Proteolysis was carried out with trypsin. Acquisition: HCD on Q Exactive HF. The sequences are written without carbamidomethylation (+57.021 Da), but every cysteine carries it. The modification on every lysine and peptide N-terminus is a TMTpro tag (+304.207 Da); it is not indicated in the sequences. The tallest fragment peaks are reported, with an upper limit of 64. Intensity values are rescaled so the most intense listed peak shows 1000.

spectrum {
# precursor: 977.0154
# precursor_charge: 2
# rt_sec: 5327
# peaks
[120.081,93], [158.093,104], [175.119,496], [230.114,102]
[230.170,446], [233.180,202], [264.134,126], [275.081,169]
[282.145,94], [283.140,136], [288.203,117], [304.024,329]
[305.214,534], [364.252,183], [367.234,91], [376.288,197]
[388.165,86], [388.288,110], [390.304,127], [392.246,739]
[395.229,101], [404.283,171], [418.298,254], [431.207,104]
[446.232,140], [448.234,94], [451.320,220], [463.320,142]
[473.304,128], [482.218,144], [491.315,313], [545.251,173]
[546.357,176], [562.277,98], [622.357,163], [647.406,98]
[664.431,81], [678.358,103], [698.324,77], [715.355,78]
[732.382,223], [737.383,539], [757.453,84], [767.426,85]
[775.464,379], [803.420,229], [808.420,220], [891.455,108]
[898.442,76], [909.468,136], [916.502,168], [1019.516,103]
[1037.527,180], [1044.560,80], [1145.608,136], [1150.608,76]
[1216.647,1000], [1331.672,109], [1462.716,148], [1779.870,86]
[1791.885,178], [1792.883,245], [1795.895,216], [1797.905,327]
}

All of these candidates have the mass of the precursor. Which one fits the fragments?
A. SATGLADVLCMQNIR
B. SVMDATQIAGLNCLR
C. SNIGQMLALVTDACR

B = SVMDATQIAGLNCLR. b and y ion matches: 3 for A, 20 for B and 2 for C.

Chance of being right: 99%
Fragment annotation:
* 1216.647 = y11
* 392.246 = b1
* 737.383 = b4
* 305.214 = whole tag
* 175.119 = y1
* 491.315 = b2
* 803.420 = y7
* 732.382 = y6
* 808.420 = b5
* 364.252 = a1
* 1037.527 = b7
* 545.251 = y4-17
* 275.081 = int NC
* 916.502 = y8
* 622.357 = b3
* 1462.716 = y13
* 463.320 = a2
* 909.468 = b6
* 1145.608 = y10
* 473.304 = b2-18
* 288.203 = y2
* 1331.672 = y12
* 891.455 = b6-18
* 158.093 = y1-17
* 431.207 = y3-17
* 1019.516 = b7-18
* 230.114 = int TQ
* 562.277 = y4
* 448.234 = y3
* 388.165 = int LNC
* 1044.560 = y9
* 715.355 = y6-17
* 1150.608 = b8